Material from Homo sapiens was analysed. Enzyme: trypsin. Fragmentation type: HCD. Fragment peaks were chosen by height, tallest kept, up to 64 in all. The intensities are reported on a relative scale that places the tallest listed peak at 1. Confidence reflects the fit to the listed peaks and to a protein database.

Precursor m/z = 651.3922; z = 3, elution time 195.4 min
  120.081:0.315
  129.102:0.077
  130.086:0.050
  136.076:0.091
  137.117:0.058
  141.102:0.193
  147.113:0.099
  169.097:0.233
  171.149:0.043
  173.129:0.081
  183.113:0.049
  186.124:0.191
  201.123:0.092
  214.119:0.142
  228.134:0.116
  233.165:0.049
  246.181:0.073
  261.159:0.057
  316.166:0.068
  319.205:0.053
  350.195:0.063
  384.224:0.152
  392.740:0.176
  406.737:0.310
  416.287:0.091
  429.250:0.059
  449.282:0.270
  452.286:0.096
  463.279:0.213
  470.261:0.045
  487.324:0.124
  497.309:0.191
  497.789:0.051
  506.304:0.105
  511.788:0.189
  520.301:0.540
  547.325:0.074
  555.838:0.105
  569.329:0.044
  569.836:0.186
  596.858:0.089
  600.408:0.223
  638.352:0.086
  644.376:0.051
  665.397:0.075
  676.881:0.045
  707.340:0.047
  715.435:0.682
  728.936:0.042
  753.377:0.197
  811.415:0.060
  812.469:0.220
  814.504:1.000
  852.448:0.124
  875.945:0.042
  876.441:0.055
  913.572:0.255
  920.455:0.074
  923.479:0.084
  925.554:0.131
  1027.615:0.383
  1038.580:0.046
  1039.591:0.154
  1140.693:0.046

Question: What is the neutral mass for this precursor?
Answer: 1951.155 Da, where the mass equals 3 times (m/z − 1.00728).

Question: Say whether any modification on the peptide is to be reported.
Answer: No, none.

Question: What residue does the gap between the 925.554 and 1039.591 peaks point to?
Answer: The gap is 114.037, which matches asparagine (N), residue mass 114.043.

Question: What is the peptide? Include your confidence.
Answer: PASKIPAFLNVVDIAGLVK 0.99

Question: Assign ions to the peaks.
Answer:
y8	814.504
y7	715.435
b10++	520.301
y10	1027.615
Imm-F	120.081
b8++	406.737
y9	913.572
b2	169.097
y6	600.408
b8	812.469
b9++	463.279
a2	141.102
int(NV-CO)	186.124
b5	497.309
b10-NH3++	511.788
b11++	569.836
b10	1039.591
b4	384.224
int(NV)	214.119
b9	925.554
y5	487.324
a3	228.134
y1	147.113
y4	416.287
y1-H2O	129.102
b7	665.397
y2	246.181
int(PAF)	316.166
int(IPAF)	429.250
int(FL)	261.159
y1-NH3	130.086
int(FL-CO)	233.165
y11	1140.693
b13++	676.881